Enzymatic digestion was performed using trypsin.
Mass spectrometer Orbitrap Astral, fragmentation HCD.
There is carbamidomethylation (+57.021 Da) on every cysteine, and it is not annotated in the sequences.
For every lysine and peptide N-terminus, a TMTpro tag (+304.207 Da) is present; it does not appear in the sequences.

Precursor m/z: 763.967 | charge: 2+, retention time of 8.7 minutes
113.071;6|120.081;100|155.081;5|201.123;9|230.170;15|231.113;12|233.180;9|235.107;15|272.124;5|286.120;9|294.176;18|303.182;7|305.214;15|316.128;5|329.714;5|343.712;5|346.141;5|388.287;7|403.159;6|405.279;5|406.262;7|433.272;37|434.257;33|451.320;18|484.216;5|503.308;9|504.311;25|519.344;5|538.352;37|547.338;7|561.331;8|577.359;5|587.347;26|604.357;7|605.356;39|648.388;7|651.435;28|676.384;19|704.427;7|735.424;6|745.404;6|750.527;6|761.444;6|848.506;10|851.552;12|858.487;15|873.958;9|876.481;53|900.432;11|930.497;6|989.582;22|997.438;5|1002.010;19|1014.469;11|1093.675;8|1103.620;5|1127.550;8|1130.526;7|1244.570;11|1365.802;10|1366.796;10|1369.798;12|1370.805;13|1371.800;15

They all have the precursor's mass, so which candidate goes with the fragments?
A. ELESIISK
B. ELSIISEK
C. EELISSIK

The answer is A.

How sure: 0.99
Explained peaks:
451.320  y1 +K
538.352  y2 +S
651.435  y3 +I
851.552  y5 +SI
1093.675  y7 +LE
434.257  b1 +E
547.338  b2 +L
676.384  b3 +E
989.582  b6 +SII
745.404  b4-H2O
858.487  b5-H2O
406.262  a1
519.344  a2
648.388  a3
305.214  whole tag